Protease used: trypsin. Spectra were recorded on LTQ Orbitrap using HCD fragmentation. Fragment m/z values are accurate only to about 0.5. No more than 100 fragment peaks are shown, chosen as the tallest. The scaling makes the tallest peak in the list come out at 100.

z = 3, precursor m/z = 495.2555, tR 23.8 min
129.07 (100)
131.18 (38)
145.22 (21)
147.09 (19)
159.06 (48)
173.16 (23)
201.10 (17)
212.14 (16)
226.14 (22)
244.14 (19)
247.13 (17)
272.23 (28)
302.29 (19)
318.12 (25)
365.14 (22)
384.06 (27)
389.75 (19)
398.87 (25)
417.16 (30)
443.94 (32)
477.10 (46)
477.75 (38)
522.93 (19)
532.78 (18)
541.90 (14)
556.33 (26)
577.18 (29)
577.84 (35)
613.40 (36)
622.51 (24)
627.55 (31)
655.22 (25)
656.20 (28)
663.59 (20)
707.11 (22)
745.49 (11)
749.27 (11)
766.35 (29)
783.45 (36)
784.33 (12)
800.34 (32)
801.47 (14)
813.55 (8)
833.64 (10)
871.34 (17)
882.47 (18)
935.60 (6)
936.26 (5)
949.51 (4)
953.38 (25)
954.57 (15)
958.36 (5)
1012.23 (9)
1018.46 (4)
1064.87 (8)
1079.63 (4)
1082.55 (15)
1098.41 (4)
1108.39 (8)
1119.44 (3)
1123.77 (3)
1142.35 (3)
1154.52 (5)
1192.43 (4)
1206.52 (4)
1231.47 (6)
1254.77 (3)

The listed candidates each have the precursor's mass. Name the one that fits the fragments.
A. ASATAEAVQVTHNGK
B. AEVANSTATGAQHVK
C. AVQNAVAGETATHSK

Answer: A, ASATAEAVQVTHNGK. How many b and y ions does each candidate match? 16 for A, 3 for B and 4 for C.

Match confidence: almost certain, 99%
Explained peaks:
129.07: y1-H2O
131.18: a2
147.09: y1
159.06: b2
212.14: b3-H2O
318.12: y3
477.10: y9(2+)
532.78: y10-H2O(2+)
541.90: y10(2+)
556.33: y5
577.18: y11(2+)
627.55: y12(2+)
655.22: y6
663.59: y13(2+)
707.11: y14(2+)
766.35: y7-NH3
783.45: y7
784.33: y7 iso1
882.47: y8
935.60: y9-H2O
953.38: y9
954.57: y9 iso1
1082.55: y10
1254.77: y12